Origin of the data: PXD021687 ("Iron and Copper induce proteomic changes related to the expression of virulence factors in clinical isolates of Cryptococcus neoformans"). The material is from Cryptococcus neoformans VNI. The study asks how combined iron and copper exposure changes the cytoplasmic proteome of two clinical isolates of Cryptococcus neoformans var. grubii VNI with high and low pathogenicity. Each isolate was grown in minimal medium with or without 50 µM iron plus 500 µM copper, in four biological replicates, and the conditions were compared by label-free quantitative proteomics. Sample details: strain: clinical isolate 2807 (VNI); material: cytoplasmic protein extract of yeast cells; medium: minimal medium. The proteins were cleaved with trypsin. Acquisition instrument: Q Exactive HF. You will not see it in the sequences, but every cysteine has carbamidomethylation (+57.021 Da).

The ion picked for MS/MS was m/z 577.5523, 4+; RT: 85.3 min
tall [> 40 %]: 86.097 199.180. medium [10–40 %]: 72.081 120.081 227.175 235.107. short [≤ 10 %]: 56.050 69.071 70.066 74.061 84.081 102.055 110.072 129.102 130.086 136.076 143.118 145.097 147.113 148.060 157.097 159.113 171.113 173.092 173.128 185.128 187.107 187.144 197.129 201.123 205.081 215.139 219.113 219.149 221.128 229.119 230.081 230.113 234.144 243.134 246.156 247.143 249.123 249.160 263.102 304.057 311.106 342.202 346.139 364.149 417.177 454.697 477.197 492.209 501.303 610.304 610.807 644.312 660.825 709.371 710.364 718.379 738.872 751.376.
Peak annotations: 147.113 [y1], 74.061 [y1++], 234.144 [y2], 501.303 [y5], 610.304 [y11++], 660.825 [y12++], 710.364 [y13++], 738.872 [y14++], 227.175 [b2], 342.202 [b3], 718.379 [b7], 129.102 [y1-H2O], 130.086 [y1-NH3], 199.180 [a2], 143.118 [int. GI-CO], 145.097 [int. TA-CO], 157.097 [int. GV], 159.113 [int. VS-CO], 171.113 [int. GI], 173.092 [int. TA], 173.128 [int. VT-CO], 187.107 [int. VS], 201.123 [int. VT], 221.128 [int. FT-CO], 229.119 [int. LD], 230.113 [int. TAG], 235.107 [int. DF-CO], 249.123 [int. FT], 263.102 [int. DF], 346.139 [int. DFT-H2O], 364.149 [int. DFT], 70.066 [immonium P], 72.081 [immonium V], 84.081 [immonium K-NH3], 86.097 [immonium L/I], 110.072 [immonium H], 120.081 [immonium F], 610.807 [y11++ 13C]
Peptide candidates:
1. LLDFTAGIGVTNLGHCHPAVSK, probability 0.90
Precursor error: -1.7 ppm
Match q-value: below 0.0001
Protein: 4-aminobutyrate transaminase (CNAG_02852, J9VQ60)
Location: 73-94
Observed mass: 2306.180 Da
Order not shown by the fragments: F4-G7, N12-H17, P18-V20